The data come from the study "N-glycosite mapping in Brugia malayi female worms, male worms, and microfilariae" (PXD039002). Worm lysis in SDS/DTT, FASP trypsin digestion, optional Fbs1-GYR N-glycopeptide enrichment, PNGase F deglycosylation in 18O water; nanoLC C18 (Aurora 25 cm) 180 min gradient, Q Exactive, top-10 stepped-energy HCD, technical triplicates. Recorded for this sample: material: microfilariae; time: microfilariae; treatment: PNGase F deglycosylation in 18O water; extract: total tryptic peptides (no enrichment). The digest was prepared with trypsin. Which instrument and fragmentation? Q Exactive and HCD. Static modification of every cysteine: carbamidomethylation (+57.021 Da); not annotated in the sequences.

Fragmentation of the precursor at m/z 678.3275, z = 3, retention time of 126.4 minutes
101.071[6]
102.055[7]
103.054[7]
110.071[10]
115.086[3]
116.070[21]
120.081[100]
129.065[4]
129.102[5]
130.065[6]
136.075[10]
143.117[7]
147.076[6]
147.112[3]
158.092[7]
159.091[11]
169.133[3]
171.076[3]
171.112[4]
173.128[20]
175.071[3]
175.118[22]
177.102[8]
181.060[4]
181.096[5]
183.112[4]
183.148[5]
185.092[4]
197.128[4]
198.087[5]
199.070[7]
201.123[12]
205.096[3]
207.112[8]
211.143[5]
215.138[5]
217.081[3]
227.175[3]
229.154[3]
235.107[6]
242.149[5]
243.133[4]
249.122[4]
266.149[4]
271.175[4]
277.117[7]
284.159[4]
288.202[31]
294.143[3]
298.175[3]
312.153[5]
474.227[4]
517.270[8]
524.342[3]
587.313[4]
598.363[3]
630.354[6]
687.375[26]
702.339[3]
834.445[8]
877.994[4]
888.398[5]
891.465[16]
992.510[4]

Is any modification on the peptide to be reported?
No reportable modification.

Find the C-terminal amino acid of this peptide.
Arginine, symbol R.

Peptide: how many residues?
18 residues in total.

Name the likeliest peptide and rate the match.
ESLQSFSDFTGFGLNDLR 99%

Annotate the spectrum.
101.07 (Q immonium), 102.06 (a1), 120.08 (F immonium), 143.12 (internal-GL-CO), 158.09 (y1-NH3), 171.11 (internal-GL), 173.13 (internal-SL-CO), 175.12 (y1), 177.10 (internal-GF-CO), 183.11 (internal-SL-H2O), 199.07 (b2-H2O), 201.12 (internal-SL), 205.10 (internal-GF), 207.11 (internal-SF-CO), 217.08 (b2), 235.11 (internal-SF), 242.15 (internal-LQ), 249.12 (internal-FT), 271.18 (y2-NH3), 288.20 (y2), 312.15 (b3-H2O), 517.27 (y4), 630.35 (y5), 687.38 (y6), 834.45 (y7), 891.47 (y8), 992.51 (y9)

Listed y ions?
y1, y2, y4, y5, y6, y7, y8 and y9.